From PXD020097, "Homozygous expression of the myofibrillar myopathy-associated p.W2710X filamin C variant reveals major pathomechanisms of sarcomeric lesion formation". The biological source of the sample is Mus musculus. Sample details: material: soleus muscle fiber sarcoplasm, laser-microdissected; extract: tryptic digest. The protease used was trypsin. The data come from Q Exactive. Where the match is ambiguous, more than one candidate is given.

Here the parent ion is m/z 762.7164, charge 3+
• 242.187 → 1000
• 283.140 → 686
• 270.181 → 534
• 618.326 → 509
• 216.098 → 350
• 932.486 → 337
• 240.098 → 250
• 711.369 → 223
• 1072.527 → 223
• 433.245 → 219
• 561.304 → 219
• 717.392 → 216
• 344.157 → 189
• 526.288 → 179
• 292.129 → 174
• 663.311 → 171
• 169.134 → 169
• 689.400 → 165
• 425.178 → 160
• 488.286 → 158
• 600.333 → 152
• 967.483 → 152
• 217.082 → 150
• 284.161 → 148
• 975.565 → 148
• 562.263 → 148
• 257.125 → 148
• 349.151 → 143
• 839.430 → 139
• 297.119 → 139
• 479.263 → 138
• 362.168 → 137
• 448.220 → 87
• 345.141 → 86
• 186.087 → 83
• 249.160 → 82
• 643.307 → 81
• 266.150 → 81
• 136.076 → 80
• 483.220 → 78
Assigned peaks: 362.168 -> y3, 1072.527 -> y10, 270.181 -> b2, 433.245 -> b3, 561.304 -> b4, 618.326 -> b5, 717.392 -> b6, 932.486 -> b8, 216.098 -> y2-H2O, 217.082 -> y2-NH3, 344.157 -> y3-H2O, 345.141 -> y3-NH3, 242.187 -> a2, 689.400 -> a6, 186.087 -> int(QG), 257.125 -> int(QQ), 266.150 -> int(PVS-H2O), 283.140 -> int(PGQ), 284.161 -> int(PVS), 292.129 -> int(YQ), 349.151 -> int(YQG), 448.220 -> int(YQGV), 479.263 -> int(PGQPV), 526.288 -> int(PVSLE), 136.076 -> Y immonium
Proposed sequence: [Carbamidomethyl]-VIYQGVNTPGQPVSLEGQQQS (40%) / anything else (60%)
Neutral mass: 2285.127 Da